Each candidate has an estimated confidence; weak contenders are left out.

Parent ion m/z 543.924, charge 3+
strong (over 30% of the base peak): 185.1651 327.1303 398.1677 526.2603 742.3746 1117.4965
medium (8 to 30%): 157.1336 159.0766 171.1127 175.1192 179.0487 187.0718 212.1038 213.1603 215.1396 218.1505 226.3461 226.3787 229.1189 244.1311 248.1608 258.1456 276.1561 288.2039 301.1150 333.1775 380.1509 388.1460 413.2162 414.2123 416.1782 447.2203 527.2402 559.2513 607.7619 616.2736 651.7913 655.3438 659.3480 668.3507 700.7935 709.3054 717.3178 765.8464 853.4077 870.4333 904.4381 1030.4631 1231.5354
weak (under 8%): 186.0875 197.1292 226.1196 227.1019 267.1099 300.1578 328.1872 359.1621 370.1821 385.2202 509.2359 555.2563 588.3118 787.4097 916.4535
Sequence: VLDANSC(cam)QSELHEK
Confidence: 0.99
Theoretical neutral mass: 1628.7464 Da
Intensity explained: 43%
Measured neutral mass: 1628.750 Da
Order not shown by the fragments: E10-L11, E13-K14
Ions assigned: {"185.1651": "a2", "742.3746": "y6", "1117.4965": "y9", "709.3054": "y12^2+", "1030.4631": "y8", "213.1603": "b2", "413.2162": "y3", "870.4333": "y7", "853.4077": "y7-NH3", "616.2736": "y10^2+", "301.1150": "internal DAN", "765.8464": "y13^2+", "276.1561": "y2", "700.7935": "y12-NH3^2+", "559.2513": "y9^2+", "651.7913": "y11^2+", "258.1456": "y2-H2O", "655.3438": "y5", "1231.5354": "y10", "388.1460": "internal DANS", "607.7619": "y10-NH3^2+", "300.1578": "internal LDA", "509.2359": "internal ELHE", "328.1872": "b3"}

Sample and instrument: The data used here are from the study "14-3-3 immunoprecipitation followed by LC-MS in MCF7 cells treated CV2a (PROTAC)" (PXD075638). Organism(s): Homo sapiens. Sample conditions: strain: MCF7; material: cells; extract: pan-14-3-3 immunoprecipitation. The digesting enzyme was trypsin. Fragmentation: HCD; instrument: Orbitrap Exploris 480.